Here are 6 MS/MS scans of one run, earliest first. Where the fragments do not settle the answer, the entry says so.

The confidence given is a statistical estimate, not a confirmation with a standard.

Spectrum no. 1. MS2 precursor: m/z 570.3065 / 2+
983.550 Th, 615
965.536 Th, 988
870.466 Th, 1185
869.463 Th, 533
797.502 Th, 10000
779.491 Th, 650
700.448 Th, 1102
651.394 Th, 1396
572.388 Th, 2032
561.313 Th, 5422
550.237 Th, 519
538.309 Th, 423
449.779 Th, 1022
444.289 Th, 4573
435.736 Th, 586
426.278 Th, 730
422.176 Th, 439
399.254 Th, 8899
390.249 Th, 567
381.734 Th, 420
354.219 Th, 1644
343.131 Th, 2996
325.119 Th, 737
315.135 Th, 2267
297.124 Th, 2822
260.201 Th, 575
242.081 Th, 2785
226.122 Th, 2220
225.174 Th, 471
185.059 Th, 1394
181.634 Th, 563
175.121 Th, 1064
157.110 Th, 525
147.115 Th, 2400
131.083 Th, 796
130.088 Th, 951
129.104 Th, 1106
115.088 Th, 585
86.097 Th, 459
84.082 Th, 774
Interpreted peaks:
147.115	y1
260.201	y2
444.289	y4
572.388	y5
700.448	y6
797.502	y7
399.254	y7(2+)
449.779	y8(2+)
185.059	b2
242.081	b3
343.131	b4
129.104	y1-H2O
130.088	y1-NH3
426.278	y4-H2O
779.491	y7-H2O
390.249	y7-H2O(2+)
325.119	b4-H2O
422.176	b5-H2O
550.237	b6-H2O
315.135	a4
561.313	prec-H2O(2+)
226.122	internal-PQ
354.219	internal-PQK
538.309	internal-PQKPS
651.394	internal-PQKPSL
84.082	immonium K-NH3
86.097	immonium L/I
Ranking:
  SN(-17.03)GTPQKPSLK	more likely than not

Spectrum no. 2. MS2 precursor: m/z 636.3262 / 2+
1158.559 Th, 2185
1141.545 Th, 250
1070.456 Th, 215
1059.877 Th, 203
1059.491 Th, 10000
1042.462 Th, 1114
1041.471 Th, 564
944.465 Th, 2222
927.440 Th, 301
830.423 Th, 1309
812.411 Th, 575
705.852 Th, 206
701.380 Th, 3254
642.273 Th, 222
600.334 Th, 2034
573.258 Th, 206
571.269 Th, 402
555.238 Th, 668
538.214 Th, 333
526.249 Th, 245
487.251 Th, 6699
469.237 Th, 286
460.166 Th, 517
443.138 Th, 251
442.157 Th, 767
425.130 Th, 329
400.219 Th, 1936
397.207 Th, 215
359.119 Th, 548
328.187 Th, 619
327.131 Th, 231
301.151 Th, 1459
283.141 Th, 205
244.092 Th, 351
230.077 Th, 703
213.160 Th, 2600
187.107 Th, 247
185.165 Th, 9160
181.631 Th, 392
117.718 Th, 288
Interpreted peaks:
301.151	y3
400.219	y4
487.251	y5
600.334	y6
701.380	y7
830.423	y8
944.465	y9
1059.491	y10
1158.559	y11
213.160	b2
328.187	b3
571.269	b5
187.107	y2-NH3
283.141	y3-H2O
469.237	y5-H2O
812.411	y8-H2O
927.440	y9-NH3
1041.471	y10-H2O
1042.462	y10-NH3
1141.545	y11-NH3
185.165	a2
230.077	internal-DN
244.092	internal-NE
359.119	internal-DNE
397.207	internal-ISVD(-18.01)
460.166	internal-DNET
Ranking:
  IVDNETISVD(-18.01)GK	highly likely

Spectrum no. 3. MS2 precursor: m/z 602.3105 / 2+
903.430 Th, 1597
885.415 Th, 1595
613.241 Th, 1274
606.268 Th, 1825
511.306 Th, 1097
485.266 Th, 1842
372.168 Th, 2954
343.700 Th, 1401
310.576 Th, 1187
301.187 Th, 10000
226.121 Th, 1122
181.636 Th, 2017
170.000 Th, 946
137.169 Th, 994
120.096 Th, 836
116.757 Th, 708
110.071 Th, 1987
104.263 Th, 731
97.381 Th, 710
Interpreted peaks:
301.187	y3
485.266	y9(2+)
372.168	b3
606.268	b5
903.430	b8
110.071	immonium H
Ranking:
  SFHFSPSIPGK	more likely than not

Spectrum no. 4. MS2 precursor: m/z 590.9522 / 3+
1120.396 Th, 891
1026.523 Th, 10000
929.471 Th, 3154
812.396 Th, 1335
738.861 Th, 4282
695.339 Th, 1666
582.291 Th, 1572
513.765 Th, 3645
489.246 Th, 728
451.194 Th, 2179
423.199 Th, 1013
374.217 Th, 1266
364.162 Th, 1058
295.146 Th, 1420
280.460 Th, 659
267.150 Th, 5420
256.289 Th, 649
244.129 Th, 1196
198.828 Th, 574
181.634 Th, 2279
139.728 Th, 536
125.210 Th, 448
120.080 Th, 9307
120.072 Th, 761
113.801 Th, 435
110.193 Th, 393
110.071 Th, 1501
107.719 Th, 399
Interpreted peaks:
374.217	y3
489.246	y4
929.471	y8
1026.523	y9
513.765	y9(2+)
582.291	y10(2+)
695.339	y12(2+)
738.861	y13(2+)
812.396	y14(2+)
295.146	b2
364.162	b3-H2O
267.150	a2
451.194	internal-SPEH
110.071	immonium H
120.080	immonium F
Ranking:
  FFSPEHPPLTEDAQR	almost certain

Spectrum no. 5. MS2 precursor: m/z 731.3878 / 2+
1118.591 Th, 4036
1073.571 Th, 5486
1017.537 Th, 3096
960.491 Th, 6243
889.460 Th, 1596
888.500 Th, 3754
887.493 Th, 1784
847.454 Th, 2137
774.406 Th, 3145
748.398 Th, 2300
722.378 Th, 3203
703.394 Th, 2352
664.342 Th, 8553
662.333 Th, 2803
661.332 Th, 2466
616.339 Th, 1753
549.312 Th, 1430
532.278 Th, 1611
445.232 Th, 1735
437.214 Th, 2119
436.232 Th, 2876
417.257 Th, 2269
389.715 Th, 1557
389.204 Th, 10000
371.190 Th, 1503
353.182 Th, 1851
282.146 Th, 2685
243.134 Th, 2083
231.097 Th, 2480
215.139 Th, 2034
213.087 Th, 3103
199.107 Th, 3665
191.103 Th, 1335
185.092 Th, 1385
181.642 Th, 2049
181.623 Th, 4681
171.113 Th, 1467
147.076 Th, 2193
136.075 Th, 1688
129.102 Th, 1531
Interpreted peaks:
191.103	y2
389.204	y4
436.232	b4
549.312	b5
664.342	b6
889.460	b8
445.232	b8(2+)
960.491	b9
1073.571	b10
371.190	y4-H2O
722.378	prec-H2O(2+)
437.214	internal-HALD
Ranking:
  NIHALDPQAIPTTA	almost certain

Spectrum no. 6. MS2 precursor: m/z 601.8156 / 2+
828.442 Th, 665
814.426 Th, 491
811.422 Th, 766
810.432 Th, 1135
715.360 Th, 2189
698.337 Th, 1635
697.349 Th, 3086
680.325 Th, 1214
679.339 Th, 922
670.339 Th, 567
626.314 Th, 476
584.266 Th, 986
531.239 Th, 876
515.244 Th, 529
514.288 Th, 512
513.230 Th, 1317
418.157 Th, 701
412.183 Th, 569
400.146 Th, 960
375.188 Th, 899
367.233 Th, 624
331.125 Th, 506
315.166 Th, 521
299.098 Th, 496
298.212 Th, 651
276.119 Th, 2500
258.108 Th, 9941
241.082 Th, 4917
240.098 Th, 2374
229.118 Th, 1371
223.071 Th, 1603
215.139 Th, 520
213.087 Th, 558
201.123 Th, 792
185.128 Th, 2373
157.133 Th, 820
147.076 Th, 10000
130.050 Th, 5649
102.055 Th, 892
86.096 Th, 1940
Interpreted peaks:
147.076	y1
276.119	y2
375.188	y3
185.128	b2
298.212	b3
514.288	b5
715.360	b7
828.442	b8
130.050	y1-NH3
258.108	y2-H2O
697.349	b7-H2O
698.337	b7-NH3
810.432	b8-H2O
811.422	b8-NH3
157.133	a2
201.123	internal-SI
215.139	internal-LT
229.118	internal-VE
315.166	internal-NSI
331.125	internal-TDN
418.157	internal-TDNS
86.096	immonium L/I
102.055	immonium E
Ranking:
  IALTDNSIVEQ	almost certain

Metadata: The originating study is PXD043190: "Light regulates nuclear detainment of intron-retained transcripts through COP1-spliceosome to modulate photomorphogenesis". The biological material was derived from Arabidopsis thaliana. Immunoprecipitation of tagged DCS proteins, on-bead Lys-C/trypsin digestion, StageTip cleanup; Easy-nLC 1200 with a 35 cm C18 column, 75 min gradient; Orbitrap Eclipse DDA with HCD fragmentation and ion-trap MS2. Sample details: genotype: DCS1 overexpression (YFP tag); treatment: immunoprecipitation bait DCS1 (YFP tag). The proteins were cleaved with trypsin. Fragmentation mode: HCD.